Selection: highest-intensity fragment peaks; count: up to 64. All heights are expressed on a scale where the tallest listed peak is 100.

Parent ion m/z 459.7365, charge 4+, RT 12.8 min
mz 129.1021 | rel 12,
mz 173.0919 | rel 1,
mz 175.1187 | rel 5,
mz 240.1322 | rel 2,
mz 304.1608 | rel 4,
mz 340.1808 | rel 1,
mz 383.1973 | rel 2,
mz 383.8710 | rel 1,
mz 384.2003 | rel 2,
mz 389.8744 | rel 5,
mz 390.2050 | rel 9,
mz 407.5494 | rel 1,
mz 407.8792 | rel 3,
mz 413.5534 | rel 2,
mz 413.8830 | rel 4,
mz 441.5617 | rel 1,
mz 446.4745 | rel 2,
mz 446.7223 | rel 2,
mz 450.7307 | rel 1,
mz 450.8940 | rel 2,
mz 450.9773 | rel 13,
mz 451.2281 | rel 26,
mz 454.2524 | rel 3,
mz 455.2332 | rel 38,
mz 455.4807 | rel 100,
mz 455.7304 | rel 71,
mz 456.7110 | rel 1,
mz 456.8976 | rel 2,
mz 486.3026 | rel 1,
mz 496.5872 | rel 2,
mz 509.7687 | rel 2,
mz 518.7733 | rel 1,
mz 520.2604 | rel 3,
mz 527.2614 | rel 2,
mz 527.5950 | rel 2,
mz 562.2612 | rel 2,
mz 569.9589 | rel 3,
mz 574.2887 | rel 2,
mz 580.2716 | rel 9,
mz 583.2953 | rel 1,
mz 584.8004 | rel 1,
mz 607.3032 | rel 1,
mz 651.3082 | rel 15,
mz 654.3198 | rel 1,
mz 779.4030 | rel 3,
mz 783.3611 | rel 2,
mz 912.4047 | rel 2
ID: QKREEEEKKAEFER 0.99
Mods: none | Protein: Arginine and glutamate-rich protein 1 (ARGLU1, Q9NWB6) | Neutral mass: 1834.917 Da | Order not fixed by the main ion series: R3-E5
Fragment assignments:
455.48 precursor-NH3++++
455.73 precursor-NH3++++ iso1
455.23 precursor-H2O++++
451.23 y3
651.31 y5
390.21 y6++
580.27 y4
175.12 y1
304.16 y2
454.25 y7++
779.40 y6
569.96 y13+++
520.26 b8-H2O++
527.60 y12+++ iso1
912.40 b7-NH3
527.26 y12+++
562.26 y4-H2O
574.29 y9-H2O++
509.77 y8-H2O++
783.36 b6-NH3
240.13 b2-NH3
584.80 b9-NH3++
654.32 b5-NH3
518.77 y8++
583.30 y9++

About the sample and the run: Source organism: Homo sapiens. Recorded for this sample: strain: HEK293T; material: cells. Peptides were generated by digestion with trypsin. Fragmentation was carried out by HCD.